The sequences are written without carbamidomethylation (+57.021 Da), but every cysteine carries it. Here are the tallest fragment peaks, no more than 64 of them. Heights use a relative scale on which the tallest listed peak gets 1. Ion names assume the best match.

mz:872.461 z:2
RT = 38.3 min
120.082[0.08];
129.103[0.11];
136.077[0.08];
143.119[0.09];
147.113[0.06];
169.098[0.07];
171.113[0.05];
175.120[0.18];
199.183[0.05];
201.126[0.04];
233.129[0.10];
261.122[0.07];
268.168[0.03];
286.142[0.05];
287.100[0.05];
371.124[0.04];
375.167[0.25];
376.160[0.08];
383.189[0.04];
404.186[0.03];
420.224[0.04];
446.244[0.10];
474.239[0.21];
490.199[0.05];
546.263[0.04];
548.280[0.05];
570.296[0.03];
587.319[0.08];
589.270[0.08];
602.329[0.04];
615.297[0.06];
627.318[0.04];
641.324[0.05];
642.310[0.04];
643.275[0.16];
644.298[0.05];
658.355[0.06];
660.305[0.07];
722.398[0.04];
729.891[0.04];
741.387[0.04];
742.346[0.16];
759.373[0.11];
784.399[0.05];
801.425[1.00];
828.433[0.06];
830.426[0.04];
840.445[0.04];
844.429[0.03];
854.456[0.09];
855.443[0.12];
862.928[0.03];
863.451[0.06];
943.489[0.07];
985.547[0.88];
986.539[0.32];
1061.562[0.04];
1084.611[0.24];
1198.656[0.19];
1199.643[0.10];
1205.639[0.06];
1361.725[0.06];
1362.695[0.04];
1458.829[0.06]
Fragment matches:
- y1, 175.12
- y4, 420.22
- y6, 548.28
- y8, 801.43
- y10, 985.55
- y11, 1084.61
- y12, 1198.66
- y13, 1361.73
- y14^2, 729.89
- b2, 171.11
- b3, 286.14
- b4, 383.19
- b5, 546.26
- b6, 660.31
- b7, 759.37
- b9, 943.49
- y5-NH3, 474.24
- y8-NH3, 784.40
- y9-NH3, 855.44
- b6-NH3, 643.28
- b7-NH3, 742.35
- b8-H2O, 854.46
- a2, 143.12
- precursor-H2O^2, 863.45
- int(AP), 169.10
- int(PY-CO), 233.13
- int(PY), 261.12
- int(PYN), 375.17
- int(DPYN), 490.20
- int(PYNVL), 587.32
- int(PYNVLA), 658.36
- imm Y, 136.08
Best hit: GLDPYNVLAPK(fo)GASGTR, 0.90
Modifications: formylation on K11; Chemical formula: C76H122N22O25; Calculated mass: 1742.8951 Da; Intensity explained: 71%; Bonds covered: 10 of 16; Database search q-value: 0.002; Protein match: Cytochrome c oxidase subunit 5B, mitochondrial (COX5B, P10606); Protein positions: 58-74

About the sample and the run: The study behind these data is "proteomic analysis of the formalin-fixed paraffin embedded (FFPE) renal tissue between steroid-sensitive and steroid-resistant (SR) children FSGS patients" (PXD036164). The biological material was derived from Homo sapiens. Sample details: material: kidney biopsy, formalin-fixed paraffin-embedded; clinical group: focal segmental glomerulosclerosis (children). Proteolytic enzyme: trypsin. The fragmentation method was HCD, and the measurements were made on Q Exactive HF.